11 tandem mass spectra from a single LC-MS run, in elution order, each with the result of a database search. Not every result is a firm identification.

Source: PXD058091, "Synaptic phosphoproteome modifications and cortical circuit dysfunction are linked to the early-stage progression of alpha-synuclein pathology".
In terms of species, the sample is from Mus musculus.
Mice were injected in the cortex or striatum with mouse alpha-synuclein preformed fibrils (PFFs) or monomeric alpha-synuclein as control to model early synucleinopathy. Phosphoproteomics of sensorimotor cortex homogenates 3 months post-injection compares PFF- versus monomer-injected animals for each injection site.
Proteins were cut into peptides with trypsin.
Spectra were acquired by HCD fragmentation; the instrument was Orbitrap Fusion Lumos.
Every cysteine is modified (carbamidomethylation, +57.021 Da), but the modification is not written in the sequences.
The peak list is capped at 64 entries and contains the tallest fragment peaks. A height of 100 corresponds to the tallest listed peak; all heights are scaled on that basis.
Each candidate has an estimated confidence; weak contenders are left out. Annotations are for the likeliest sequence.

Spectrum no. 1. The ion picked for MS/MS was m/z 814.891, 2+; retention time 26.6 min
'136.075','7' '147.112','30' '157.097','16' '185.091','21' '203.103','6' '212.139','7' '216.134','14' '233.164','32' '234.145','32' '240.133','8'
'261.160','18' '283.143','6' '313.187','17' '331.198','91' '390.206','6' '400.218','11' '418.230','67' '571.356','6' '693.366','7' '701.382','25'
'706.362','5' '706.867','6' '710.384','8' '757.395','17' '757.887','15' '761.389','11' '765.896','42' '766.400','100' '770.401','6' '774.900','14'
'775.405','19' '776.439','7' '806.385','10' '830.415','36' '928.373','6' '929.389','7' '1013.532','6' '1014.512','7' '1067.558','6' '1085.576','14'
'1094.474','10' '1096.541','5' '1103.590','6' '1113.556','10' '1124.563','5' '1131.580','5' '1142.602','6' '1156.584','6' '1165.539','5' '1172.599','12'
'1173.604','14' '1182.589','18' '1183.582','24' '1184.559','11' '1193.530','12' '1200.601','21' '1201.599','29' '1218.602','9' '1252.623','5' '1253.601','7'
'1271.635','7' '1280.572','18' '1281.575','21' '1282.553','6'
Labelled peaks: y(1) (147.112), PS-CO internal (157.097), PS internal (185.091), y(2)-H2O (216.134), a(2) (233.164), y(2) (234.145), b(2) (261.160), y(3)-H2O (313.187), y(3) (331.198), b(3) (390.206), y(4)-H2O (400.218), y(4) (418.230), y(7) (701.382), b(6) (761.389), p-H3PO4++ (765.896), y(8)-H3PO4 (770.401), b(7)-H3PO4 (830.415), y(10)-H3PO4 (1013.532), b(9)-H2O (1094.474), b(10)-H2O (1193.530), b(11)-H3PO4 (1200.601), b(11)-H3PO4 13C (1201.599), b(11)-H2O (1280.572), b(11)-H2O 13C (1281.575)
Match: FLEQSRS[+79.9663]PSVSPSK
Confidence: 0.98
Alternative assignments: none in contention
Explained intensity: 57% | Species: Mus musculus

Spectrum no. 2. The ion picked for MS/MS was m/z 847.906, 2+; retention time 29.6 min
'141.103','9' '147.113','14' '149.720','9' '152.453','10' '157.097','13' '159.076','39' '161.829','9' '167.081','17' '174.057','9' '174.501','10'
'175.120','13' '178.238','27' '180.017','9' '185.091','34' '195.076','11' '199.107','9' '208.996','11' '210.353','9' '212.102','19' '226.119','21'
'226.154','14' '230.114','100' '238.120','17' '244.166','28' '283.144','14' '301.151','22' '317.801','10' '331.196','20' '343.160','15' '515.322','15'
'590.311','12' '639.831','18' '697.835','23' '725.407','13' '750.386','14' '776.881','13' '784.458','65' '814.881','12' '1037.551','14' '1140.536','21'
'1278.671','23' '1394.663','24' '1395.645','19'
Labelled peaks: y(1) (147.113), PS-CO internal (157.097), b(2) (159.076), PS-H2O internal (167.081), PS internal (185.091), TP internal (199.107), b(3)-H2O (212.102), y(2)-H2O (226.154), b(3) (230.114), y(2) (244.166), b(4)-H2O (283.144), b(4) (301.151), y(3) (331.196), y(5) (515.322), y(14)++ (697.835), y(8) (784.458), y(14) (1394.663)
Match: SAAAPSAS[+79.9663]STPTAIASPK
Confidence: 0.35
Alternative assignments: SAAAPSASS[+79.9663]TPTAIASPK (prob. 0.20); SAAAPSASST[+79.9663]PTAIASPK (prob. 0.15); SAAAPS[+79.9663]ASSTPTAIASPK (prob. 0.15)
The peaks do not settle the modification site.
Species: Mus musculus

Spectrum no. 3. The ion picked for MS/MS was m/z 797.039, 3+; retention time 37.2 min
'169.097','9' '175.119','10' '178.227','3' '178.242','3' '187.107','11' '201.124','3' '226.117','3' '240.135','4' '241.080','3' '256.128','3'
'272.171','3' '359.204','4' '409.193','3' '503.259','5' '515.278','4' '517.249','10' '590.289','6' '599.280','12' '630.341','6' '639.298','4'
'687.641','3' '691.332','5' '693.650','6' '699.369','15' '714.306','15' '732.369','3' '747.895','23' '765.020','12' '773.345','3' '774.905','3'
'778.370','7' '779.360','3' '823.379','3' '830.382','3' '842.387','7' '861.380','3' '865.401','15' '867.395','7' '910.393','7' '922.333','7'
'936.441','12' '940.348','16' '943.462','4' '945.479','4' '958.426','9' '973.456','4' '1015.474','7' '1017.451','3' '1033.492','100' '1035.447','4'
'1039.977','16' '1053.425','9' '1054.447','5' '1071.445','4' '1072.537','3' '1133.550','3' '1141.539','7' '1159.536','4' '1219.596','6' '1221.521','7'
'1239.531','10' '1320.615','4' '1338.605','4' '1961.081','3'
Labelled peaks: PA internal (169.097), y(1) (175.119), VS internal (187.107), SI internal (201.124), PAS internal (256.128), y(3) (359.204), y(5) (503.259), y(11)++ (517.249), y(6) (590.289), y(7) (691.332), b(7)-H3PO4 (773.345), y(8) (778.370), y(9) (865.401), y(10) (936.441), b(8)-H2O (940.348), b(9)-H3PO4 (973.456), y(11)-H2O (1015.474), y(11) (1033.492), b(9)-H2O (1053.425), b(9) (1071.445), b(10)-H3PO4 (1072.537), y(13) (1219.596), b(11)-H2O (1239.531), b(12)-H2O (1338.605)
Match: ETRTSS[+79.9663]ESIVSVPASSTSGSPSR
Confidence: 0.30
Alternative assignments: ETRTS[+79.9663]SESIVSVPASSTSGSPSR (prob. 0.30); ETRT[+79.9663]SSESIVSVPASSTSGSPSR (prob. 0.15); ET[+79.9663]RTSSESIVSVPASSTSGSPSR (prob. 0.15)
The peaks do not settle the modification site.
Species: Mus musculus

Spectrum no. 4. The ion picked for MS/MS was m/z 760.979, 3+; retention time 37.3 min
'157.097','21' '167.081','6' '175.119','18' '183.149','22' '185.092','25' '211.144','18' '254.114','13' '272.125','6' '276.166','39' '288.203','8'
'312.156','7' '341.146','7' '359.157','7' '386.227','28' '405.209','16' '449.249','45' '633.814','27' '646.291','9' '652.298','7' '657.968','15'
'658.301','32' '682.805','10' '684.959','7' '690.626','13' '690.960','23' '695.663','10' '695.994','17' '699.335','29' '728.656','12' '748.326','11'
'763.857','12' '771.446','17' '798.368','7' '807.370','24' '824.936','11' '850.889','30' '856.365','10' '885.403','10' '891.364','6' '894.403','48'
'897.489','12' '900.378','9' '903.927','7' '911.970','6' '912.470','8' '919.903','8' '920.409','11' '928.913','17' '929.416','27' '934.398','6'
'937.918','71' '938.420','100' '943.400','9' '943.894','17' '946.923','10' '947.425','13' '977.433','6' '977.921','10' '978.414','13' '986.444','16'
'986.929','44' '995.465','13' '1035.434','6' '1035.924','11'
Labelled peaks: y(1) (175.119), a(2) (183.149), b(2) (211.144), PSS-H2O internal (254.114), PSS internal (272.125), y(2) (276.166), PSSS internal (359.157), y(6)++ (386.227), y(3) (405.209), y(8)-H3PO4++ (449.249), y(12)-H3PO4++ (682.805), y(13)-H3PO4++ (748.326), y(6) (771.446), y(15)-H3PO4++ (856.365), y(8)-H3PO4 (897.489), y(8) (995.465), y(19)-H3PO4++ (1035.434)
Match: LPSSSSEMGS[+79.9663]QDGS[+79.9663]PLRETR
Confidence: 0.95
Alternative assignments: none in contention
Explained intensity: 26% | Species: Mus musculus

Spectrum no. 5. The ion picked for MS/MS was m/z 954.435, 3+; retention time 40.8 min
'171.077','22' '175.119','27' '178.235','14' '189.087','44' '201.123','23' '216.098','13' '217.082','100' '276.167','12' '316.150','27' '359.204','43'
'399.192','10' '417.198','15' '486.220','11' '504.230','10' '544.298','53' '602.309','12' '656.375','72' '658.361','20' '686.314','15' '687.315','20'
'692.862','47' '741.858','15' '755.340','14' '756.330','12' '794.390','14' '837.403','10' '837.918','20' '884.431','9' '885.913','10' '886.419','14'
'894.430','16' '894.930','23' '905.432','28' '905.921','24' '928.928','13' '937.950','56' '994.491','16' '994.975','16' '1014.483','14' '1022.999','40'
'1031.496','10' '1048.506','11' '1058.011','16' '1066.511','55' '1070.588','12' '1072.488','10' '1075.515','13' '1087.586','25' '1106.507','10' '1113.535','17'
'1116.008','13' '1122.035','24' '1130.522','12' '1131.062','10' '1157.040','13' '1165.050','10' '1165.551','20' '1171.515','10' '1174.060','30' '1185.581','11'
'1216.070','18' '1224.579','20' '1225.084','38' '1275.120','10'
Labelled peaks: y(1) (175.119), a(2) (189.087), VT internal (201.123), SQ internal (216.098), b(2) (217.082), y(2) (276.167), b(3) (316.150), b(4)-H2O (399.192), b(4) (417.198), b(5)-H2O (486.220), b(5) (504.230), y(10)++ (544.298), y(6) (656.375), y(13)-H3PO4++ (692.862), y(13)++ (741.858), y(16)-H3PO4++ (837.403), y(17)-H3PO4++ (894.430), y(17)-H3PO4++ 13C (894.930), y(18)-H3PO4++ (937.950), y(19)-H3PO4++ (994.491), y(20)-H3PO4++ (1022.999), y(21)-H3PO4++ (1066.511), b(11)-H2O (1072.488), y(10) (1087.586), y(21)-H2O++ (1106.507), y(23)-H3PO4++ (1174.060), y(11)-NH3 (1185.581), y(24)-H3PO4++ (1224.579), y(24)-H3PO4++ 13C (1225.084)
Match: SEVTSQSGLSNSSDS[+79.9663]LDSSTRPPSVTR
Confidence: 0.95
Alternative assignments: none in contention
Explained intensity: 60% | Species: Mus musculus

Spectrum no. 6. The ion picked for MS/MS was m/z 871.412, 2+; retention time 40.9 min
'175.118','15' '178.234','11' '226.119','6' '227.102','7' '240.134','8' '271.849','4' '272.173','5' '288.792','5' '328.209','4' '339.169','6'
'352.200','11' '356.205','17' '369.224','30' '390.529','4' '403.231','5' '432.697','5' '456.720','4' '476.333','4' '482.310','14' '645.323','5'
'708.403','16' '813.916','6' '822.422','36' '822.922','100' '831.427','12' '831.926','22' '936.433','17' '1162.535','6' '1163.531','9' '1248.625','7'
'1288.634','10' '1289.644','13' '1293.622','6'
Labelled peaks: y(1) (175.118), PE internal (227.102), y(2) (272.173), a(3) (328.209), y(3)-NH3 (352.200), b(3) (356.205), y(3) (369.224), y(4) (482.310), y(6) (708.403), p-H3PO4++ (822.422), b(9)-H3PO4 (936.433), b(11)-H3PO4 (1162.535), b(11)-H3PO4 13C (1163.531), y(12)-H3PO4 (1288.634), y(12)-H3PO4 13C (1289.644)
Match: AQRPPEGMS[+79.9663]PELPPR
Confidence: 0.90
Alternative assignments: none in contention
Explained intensity: 49% | Species: Mus musculus

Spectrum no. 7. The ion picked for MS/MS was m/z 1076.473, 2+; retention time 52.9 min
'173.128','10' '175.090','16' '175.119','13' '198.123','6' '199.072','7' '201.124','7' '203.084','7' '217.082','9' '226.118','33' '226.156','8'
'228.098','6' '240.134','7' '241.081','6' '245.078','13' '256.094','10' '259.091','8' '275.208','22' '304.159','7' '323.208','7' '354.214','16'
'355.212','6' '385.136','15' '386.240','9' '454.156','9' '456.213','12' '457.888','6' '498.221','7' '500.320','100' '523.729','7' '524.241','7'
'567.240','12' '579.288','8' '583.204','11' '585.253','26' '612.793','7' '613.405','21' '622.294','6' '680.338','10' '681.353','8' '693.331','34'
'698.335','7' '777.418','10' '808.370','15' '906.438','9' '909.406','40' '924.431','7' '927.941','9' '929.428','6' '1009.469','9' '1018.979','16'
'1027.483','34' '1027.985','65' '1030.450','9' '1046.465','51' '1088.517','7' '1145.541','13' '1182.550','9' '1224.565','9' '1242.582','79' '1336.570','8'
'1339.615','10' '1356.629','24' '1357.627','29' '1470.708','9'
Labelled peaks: y(1) (175.119), b(3)-H3PO4 (240.134), y(2) (304.159), b(5)-H3PO4 (456.213), y(4) (579.288), b(6)-H3PO4 (585.253), y(10)-H2O++ (612.793), y(5) (693.331), b(7)-H3PO4 (698.335), y(7) (909.406), p-H3PO4++ (1027.483), p-H3PO4++ 13C (1027.985), y(8) (1046.465), y(9) (1145.541), y(10)-H2O (1224.565), y(10) (1242.582), y(11)-NH3 (1339.615), y(11) (1356.629), y(11) 13C (1357.627)
Match: S[+79.9663]LGSEEINPVHTDNFQER
Confidence: 0.55
Alternative assignments: SLGS[+79.9663]EEINPVHTDNFQER (prob. 0.45)
The peaks do not settle the modification site.
Species: Mus musculus

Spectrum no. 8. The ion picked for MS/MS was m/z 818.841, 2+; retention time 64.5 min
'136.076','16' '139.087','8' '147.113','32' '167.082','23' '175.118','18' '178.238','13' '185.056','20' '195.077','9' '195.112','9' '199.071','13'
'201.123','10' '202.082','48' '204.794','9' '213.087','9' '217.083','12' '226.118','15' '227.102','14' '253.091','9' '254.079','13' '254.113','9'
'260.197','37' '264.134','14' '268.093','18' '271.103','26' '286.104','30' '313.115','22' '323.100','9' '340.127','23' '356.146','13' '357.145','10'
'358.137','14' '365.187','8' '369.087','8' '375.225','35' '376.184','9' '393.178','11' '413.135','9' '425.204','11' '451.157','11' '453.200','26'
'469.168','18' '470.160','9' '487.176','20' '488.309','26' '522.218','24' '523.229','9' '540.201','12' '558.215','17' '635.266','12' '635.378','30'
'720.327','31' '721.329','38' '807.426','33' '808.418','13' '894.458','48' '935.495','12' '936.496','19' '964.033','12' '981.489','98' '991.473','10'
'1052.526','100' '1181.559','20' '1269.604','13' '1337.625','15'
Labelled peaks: y(1) (147.113), b(2)-NH3 (185.056), SE-H2O internal (199.071), b(2) (202.082), SE internal (217.083), y(2) (260.197), b(3)-H3PO4 (271.103), b(4)-H3PO4 (358.137), y(3) (375.225), DFL internal (376.184), b(5)-H3PO4 (487.176), y(4) (488.309), b(6)-H3PO4 (558.215), y(5) (635.378), y(7) (807.426), y(8) (894.458), y(9) (981.489), y(10) (1052.526), y(13)-H3PO4 (1337.625)
Match: SNS[+79.9663]SEASSGDFLDLK
Confidence: 0.90
Alternative assignments: SNSS[+79.9663]EASSGDFLDLK (prob. 0.05)
The peaks do not settle the modification site.
Explained intensity: 49% | Species: Mus musculus

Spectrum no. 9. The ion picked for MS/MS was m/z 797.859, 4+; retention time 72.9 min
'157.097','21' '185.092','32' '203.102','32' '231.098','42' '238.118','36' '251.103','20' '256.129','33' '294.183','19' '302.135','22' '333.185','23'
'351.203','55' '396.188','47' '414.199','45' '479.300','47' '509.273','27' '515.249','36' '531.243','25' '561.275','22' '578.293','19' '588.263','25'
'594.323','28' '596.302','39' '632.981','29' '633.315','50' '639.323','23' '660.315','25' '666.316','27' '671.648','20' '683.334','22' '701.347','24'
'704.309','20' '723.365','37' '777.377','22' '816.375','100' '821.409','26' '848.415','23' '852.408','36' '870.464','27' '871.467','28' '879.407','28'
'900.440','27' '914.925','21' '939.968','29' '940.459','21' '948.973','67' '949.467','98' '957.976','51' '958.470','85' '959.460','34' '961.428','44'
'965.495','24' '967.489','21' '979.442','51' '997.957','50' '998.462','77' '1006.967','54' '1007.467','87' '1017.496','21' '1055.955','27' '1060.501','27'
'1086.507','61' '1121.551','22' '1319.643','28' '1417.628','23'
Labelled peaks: PS-CO internal (157.097), PS internal (185.092), a(2) (203.102), b(2) (231.098), PSA-H2O internal (238.118), PSA internal (256.129), y(2) (294.183), b(3) (302.135), y(3) (351.203), QGLD internal (414.199), y(4) (479.300), b(5) (531.243), y(10)-H3PO4++ (561.275), b(6) (588.263), y(5) (594.323), b(7)-H2O (683.334), b(7) (701.347), y(19)+++ (704.309), y(6) (723.365), b(8) (816.375), y(7) (852.408), y(16)-H3PO4++ (879.407), y(17)-H3PO4++ (914.925), b(9)-H2O (961.428), y(8) (965.495), b(9) (979.442), y(19)-H3PO4++ (1006.967), y(19)-H3PO4++ 13C (1007.467), y(19)++ (1055.955), b(10)-H2O (1060.501), y(10)-H3PO4 (1121.551), y(12)-H3PO4 (1319.643), y(12) (1417.628)
Match: TEATQGLDYVPSAGTIS[+79.9663]PTS[+79.9663]SLEEDKGFK
Confidence: 0.40
Alternative assignments: TEATQGLDYVPSAGTIS[+79.9663]PTSS[+79.9663]LEEDKGFK (prob. 0.35); TEATQGLDYVPSAGT[+79.9663]ISPTS[+79.9663]SLEEDKGFK (prob. 0.10); TEATQGLDYVPSAGT[+79.9663]ISPTSS[+79.9663]LEEDKGFK (prob. 0.10)
The peaks do not settle the modification site.
Species: Mus musculus

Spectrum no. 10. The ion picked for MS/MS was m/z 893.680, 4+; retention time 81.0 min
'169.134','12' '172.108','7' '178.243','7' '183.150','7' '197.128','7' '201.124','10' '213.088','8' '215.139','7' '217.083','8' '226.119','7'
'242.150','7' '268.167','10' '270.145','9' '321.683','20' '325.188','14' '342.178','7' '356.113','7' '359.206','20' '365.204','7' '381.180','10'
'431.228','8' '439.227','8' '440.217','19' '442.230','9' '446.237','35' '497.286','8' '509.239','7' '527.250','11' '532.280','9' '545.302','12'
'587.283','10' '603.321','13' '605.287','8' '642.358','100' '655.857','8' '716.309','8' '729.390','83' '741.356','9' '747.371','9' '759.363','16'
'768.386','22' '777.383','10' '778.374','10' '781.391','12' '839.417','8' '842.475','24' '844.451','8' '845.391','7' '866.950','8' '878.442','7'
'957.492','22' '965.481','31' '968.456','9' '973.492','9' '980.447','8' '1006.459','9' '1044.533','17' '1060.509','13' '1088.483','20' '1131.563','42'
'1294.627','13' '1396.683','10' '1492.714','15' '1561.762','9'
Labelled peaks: PV-CO internal (169.134), PV internal (197.128), SL internal (201.124), QP internal (226.119), LQ internal (242.150), PGL internal (268.167), TAP internal (270.145), y(6)++ (321.683), PVQ internal (325.188), y(3)-NH3 (342.178), y(3) (359.206), y(7)++ (365.204), PGLY internal (431.228), PVQD internal (440.217), b(5) (442.230), y(4) (446.237), PVQDS internal (527.250), PGLYT internal (532.280), y(5) (545.302), b(6)-H2O (587.283), b(6) (605.287), y(6) (642.358), y(7) (729.390), b(8)-H2O (759.363), b(8) (777.383), y(15)-H3PO4++ (781.391), y(8) (842.475), y(9) (957.492), y(19)-H3PO4++ (965.481), b(10) (973.492), y(10) (1044.533), y(11) (1131.563), y(12) (1294.627), y(14) (1492.714), y(15)-H3PO4 (1561.762)
Match: SSPGLYTAPVQDSLQPTAVS[+79.9663]PTYSSDISPVSPSR
Confidence: 0.95
Alternative assignments: none in contention
Explained intensity: 71% | Species: Mus musculus

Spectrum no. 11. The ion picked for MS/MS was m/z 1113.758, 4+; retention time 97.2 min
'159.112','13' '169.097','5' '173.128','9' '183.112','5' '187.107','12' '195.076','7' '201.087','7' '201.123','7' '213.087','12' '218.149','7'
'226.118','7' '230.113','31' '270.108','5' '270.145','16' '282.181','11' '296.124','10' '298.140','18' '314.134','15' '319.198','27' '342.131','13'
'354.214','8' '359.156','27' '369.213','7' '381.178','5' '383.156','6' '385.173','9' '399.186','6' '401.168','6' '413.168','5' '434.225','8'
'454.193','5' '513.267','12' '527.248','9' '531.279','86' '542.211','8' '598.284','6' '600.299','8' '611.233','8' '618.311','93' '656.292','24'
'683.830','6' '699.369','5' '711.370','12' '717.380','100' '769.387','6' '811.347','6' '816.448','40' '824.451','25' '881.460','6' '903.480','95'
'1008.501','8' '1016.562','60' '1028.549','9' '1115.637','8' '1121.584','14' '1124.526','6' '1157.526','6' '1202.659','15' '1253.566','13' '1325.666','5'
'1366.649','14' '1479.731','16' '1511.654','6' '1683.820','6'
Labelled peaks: SV-CO internal (159.112), PA internal (169.097), SV internal (187.107), AE internal (201.087), y(2)-NH3 (201.123), b(2)-NH3 (213.087), y(2) (218.149), PQ internal (226.118), b(2) (230.113), PDT-H2O internal (296.124), EPA internal (298.140), PDT internal (314.134), y(3) (319.198), b(3)-NH3 (342.131), PQK internal (354.214), b(3) (359.156), PDTA internal (385.173), VSPD internal (399.186), SPDT internal (401.168), PEDA internal (413.168), y(4) (434.225), y(5)-H2O (513.267), b(5) (527.248), y(5) (531.279), PEDAE internal (542.211), PQKDE internal (598.284), y(6)-H2O (600.299), y(6) (618.311), b(6) (656.292), b(12)++ (683.830), y(7)-H2O (699.369), PQKDEL internal (711.370), y(7) (717.380), y(8) (816.448), y(9) (903.480), y(10) (1016.562), y(11) (1115.637), b(10) (1124.526), y(12) (1202.659), b(11) (1253.566), b(12) (1366.649), b(13) (1479.731), b(15) (1683.820)
Match: TQEPAEPQKDELLGFTDQS[+79.9663]FS[+79.9663]PEDAESLSVLSVVSPDTAK
Confidence: 0.35
Alternative assignments: TQEPAEPQKDELLGFTDQSFS[+79.9663]PEDAES[+79.9663]LSVLSVVSPDTAK (prob. 0.30); TQEPAEPQKDELLGFT[+79.9663]DQSFS[+79.9663]PEDAESLSVLSVVSPDTAK (prob. 0.15); TQEPAEPQKDELLGFTDQS[+79.9663]FSPEDAES[+79.9663]LSVLSVVSPDTAK (prob. 0.10)
The peaks do not settle the modification site.
Species: Mus musculus